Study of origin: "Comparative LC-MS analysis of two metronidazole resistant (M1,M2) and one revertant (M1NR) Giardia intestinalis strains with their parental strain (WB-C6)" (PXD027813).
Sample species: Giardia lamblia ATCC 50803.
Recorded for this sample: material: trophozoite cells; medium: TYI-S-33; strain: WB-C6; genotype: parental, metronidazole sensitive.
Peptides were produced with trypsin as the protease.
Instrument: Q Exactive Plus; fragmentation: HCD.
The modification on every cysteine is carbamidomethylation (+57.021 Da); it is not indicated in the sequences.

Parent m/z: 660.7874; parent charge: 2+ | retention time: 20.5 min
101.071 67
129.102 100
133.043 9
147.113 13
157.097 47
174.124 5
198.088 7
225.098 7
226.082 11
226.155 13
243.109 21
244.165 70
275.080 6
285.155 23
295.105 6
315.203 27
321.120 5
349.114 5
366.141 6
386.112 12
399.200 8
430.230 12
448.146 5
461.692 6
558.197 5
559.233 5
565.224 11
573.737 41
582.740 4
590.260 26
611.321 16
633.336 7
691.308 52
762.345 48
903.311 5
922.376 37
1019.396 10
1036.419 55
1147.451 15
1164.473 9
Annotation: 147.113 y1; 244.165 y2; 315.203 y3; 430.230 y4; 590.260 y5; 691.308 y6; 762.345 y7; 922.376 y8; 461.692 y8^2; 1036.419 y9; 1164.473 y10; 582.740 y10^2; 157.097 b2; 285.155 b3; 399.200 b4; 559.233 b5; 226.155 y2-H2O; 1019.396 y9-NH3; 1147.451 y10-NH3; 573.737 y10-H2O^2; 129.102 a2; 243.109 int QN; 275.080 int NC; 448.146 int ATCD; 101.071 imm(Q); 133.043 imm(C(cam))
ID: GVQNCATCDAPK (confidence 0.99)
Elemental formula: C51H85N17O20S2 | Mass error: +0.3 ppm | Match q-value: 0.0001 | Measured neutral mass: 1319.560 Da | Stretches of unproven order: G1-V2